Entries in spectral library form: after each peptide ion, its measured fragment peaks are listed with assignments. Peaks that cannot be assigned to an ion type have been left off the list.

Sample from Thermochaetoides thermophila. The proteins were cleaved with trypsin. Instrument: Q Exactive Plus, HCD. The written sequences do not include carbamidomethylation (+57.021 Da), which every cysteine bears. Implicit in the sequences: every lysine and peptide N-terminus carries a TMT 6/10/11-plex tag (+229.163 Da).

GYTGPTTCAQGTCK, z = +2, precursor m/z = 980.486
mz = 230.170; y = 100; id = tag ion
mz = 259.196; y = 7; id = a1
mz = 287.191; y = 30; id = b1
mz = 376.274; y = 35; id = y1
mz = 422.259; y = 36; id = a2
mz = 450.254; y = 64; id = b2
mz = 523.307; y = 21; id = a3
mz = 533.290; y = 4; id = b3-18
mz = 536.305; y = 45; id = y2
mz = 551.301; y = 66; id = b3
mz = 580.329; y = 5; id = a4
mz = 590.312; y = 5; id = b4-18
mz = 608.323; y = 53; id = b4
mz = 637.352; y = 25; id = y3
mz = 676.364; y = 3; id = y4-18
mz = 676.828; y = 6; id = y10(2+)
mz = 694.374; y = 76; id = y4
mz = 705.372; y = 4; id = b5
mz = 755.863; y = 3; id = y12(2+)
mz = 778.428; y = 14; id = a6
mz = 804.418; y = 3; id = y5-18
mz = 805.409; y = 15; id = y5-17
mz = 806.421; y = 27; id = b6
mz = 822.433; y = 37; id = y5
mz = 879.475; y = 9; id = a7
mz = 889.460; y = 7; id = b7-18
mz = 893.470; y = 39; id = y6
mz = 907.470; y = 25; id = b7
mz = 971.480; y = 55; id = precursor-18(2+)
mz = 971.978; y = 85; id = precursor-17(2+)
mz = 1036.474; y = 3; id = y7-17
mz = 1039.505; y = 10; id = a8
mz = 1049.487; y = 4; id = b8-18
mz = 1053.500; y = 35; id = y7
mz = 1067.500; y = 24; id = b8
mz = 1110.540; y = 9; id = a9
mz = 1137.528; y = 3; id = y8-17
mz = 1138.537; y = 23; id = b9
mz = 1154.546; y = 29; id = y8
mz = 1238.599; y = 9; id = a10
mz = 1255.589; y = 6; id = y9
mz = 1266.596; y = 28; id = b10
mz = 1323.620; y = 10; id = b11
mz = 1352.647; y = 28; id = y10
mz = 1392.647; y = 2; id = y11-17
mz = 1396.667; y = 3; id = a12
mz = 1397.677; y = 3; id = a12 13C
mz = 1409.669; y = 38; id = y11
mz = 1424.657; y = 10; id = b12
mz = 1492.696; y = 3; id = y12-18
mz = 1510.714; y = 19; id = y12
mz = 1584.693; y = 3; id = b13
Reliability: 99%